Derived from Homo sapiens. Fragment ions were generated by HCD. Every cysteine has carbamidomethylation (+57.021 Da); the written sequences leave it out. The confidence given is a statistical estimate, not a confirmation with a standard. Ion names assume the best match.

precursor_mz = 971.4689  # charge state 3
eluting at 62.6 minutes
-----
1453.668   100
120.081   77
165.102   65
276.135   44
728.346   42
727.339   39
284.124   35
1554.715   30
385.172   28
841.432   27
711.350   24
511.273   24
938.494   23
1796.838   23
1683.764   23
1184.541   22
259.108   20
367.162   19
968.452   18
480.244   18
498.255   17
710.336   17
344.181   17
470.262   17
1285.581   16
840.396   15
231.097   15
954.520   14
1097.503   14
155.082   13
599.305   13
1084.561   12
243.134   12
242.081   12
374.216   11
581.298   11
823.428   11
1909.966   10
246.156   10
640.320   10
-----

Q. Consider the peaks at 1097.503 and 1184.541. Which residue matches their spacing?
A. Gap 87.038: serine (S), residue mass 87.032.

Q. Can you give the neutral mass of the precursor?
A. A neutral mass of 2911.385 Da follows from (m/z − 1.00728) × 3.

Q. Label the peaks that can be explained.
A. 1453.668 y13, 120.081 F immonium, 276.135 b2, 727.339 y13^2, 284.124 int. PGE, 1554.715 y14, 385.172 int. PGET, 711.350 y6, 511.273 y4, 1796.838 y16, 1683.764 y15, 1184.541 y10, 259.108 b2-NH3, 968.452 y8, 498.255 int. PGETL, 344.181 int. ETL, 1285.581 y11, 840.396 y7, 231.097 int. ET, 1097.503 y9, 155.082 int. PG, 599.305 int. PGETLT, 243.134 int. EI, 374.216 y3, 246.156 y2, 640.320 y5

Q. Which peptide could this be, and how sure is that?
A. FQPGETLTEILETPATSEQEAEHQRA (confidence 99%)

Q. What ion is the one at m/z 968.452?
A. The peak at m/z 968.452 is the ion y8, which here means the last 8 residues (QEAEHQRA), charge 1+.

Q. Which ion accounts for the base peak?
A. The peak at m/z 1453.668 comes from y13, that is, the last 13 residues (PATSEQEAEHQRA), charge 1+.

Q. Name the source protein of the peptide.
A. Ras GTPase-activating-like protein IQGAP1 (IQGAP1, P46940), residues 1398 to 1423.

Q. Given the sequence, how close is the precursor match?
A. We calculate m/z 971.4685, so the error is +0.4 ppm.